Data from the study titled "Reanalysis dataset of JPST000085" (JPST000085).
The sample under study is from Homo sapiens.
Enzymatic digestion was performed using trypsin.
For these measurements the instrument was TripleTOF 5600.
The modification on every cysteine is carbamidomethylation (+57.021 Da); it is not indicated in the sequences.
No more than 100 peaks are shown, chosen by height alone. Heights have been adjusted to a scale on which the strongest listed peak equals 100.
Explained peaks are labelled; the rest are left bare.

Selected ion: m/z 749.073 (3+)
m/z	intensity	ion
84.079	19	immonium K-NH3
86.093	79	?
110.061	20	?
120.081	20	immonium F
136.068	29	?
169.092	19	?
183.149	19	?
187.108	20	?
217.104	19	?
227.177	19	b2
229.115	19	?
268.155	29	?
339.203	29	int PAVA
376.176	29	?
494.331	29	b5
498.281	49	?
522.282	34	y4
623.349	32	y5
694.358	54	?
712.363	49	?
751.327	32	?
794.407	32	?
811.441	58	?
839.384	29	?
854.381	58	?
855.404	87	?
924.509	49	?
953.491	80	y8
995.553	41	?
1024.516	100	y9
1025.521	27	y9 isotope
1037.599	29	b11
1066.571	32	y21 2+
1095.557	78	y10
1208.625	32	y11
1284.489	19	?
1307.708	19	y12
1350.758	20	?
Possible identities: {"IIPAVASTNAVIAAVCATEVFK": "90%"}
Mods: only the fixed ones
Formula: C101H169N25O30S
Share of listed intensity explained: 40%
Protein: NEDD8-activating enzyme E1 catalytic subunit (UBA3, Q8TBC4)
Neutral mass: 2244.197 Da
Residues whose order the peaks leave open: P3-V5, A6-A10, V15-A17, E19-K22